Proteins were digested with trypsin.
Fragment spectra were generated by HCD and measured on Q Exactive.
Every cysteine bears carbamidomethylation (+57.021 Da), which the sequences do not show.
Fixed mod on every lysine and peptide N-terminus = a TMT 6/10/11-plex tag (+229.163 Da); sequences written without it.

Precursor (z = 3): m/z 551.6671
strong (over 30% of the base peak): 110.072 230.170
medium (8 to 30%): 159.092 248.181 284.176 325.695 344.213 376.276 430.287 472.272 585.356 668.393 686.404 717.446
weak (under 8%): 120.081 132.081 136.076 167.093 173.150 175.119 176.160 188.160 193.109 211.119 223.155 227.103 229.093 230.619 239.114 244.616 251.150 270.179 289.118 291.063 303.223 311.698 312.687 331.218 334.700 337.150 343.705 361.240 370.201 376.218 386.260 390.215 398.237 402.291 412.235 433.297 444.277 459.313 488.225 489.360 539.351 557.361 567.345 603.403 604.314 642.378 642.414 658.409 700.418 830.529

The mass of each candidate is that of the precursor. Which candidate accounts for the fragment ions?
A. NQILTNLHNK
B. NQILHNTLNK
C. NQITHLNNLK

Answer C: NQITHLNNLK.

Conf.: 99%
Assignments: y1 = 376.276; y2 = 489.360; y3 = 603.403; y4 = 717.446; y5 = 830.529; b1 = 344.213; b2 = 472.272; b3 = 585.356; b4 = 686.404; b5²⁺ = 412.235; y4-NH3 = 700.418; b3-H2O = 567.345; b4-H2O = 668.393; a2 = 444.277; a3 = 557.361; a4 = 658.409; int. TH-CO = 211.119; int. HL-CO = 223.155; int. NN = 229.093; int. TH = 239.114; int. HL = 251.150; immonium H = 110.072; cleaved tag = 230.170